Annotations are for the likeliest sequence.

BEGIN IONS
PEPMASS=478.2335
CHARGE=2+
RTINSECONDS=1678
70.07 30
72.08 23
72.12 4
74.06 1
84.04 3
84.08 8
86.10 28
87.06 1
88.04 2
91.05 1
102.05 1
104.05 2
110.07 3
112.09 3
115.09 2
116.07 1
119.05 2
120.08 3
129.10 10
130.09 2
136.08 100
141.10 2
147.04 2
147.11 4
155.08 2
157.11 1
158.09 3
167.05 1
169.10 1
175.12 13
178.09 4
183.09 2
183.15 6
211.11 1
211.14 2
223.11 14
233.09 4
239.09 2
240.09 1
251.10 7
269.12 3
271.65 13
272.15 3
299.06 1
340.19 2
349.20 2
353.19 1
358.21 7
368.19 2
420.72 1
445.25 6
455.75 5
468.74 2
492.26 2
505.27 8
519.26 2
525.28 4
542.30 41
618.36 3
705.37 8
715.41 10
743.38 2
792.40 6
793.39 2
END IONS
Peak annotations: 136.08 -> imm(Y), 542.30 -> y5, 70.07 -> imm(P), 72.08 -> imm(V), 223.11 -> a2, 271.65 -> y5^2+, 175.12 -> y1, 705.37 -> y6, 251.10 -> b2, 792.40 -> y7, 445.25 -> y4, 233.09 -> b2-H2O, 525.28 -> y5-NH3, 158.09 -> y1-NH3, 269.12 -> int. PGN, 112.09 -> imm(R-NH3), 155.08 -> int. PG, 368.19 -> int. PGNV, 87.06 -> imm(N), 353.19 -> y6^2+, 157.11 -> y1-H2O
Interpretation: YSYPGNVR (99%)
Modifications: none; Elemental formula: C43H62N12O13; Calculated monoisotopic mass: 954.4559 Da; Precursor error: -3.6 ppm; Explained intensity: 65%; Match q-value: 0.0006

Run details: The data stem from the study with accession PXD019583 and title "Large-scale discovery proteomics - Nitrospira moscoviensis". Source species: Nitrospira moscoviensis. Sample conditions: run type: fraction series; strain: M-1; genome: NZ_CP011801.1; material: cells; medium: NOB mineral salts medium with nitrite; setting: membrane bioreactor, steady state; extract: soluble protein fraction, high pH reversed-phase fractionated; fraction: high pH fraction 3. Digestion: trypsin. MS used: Q Exactive.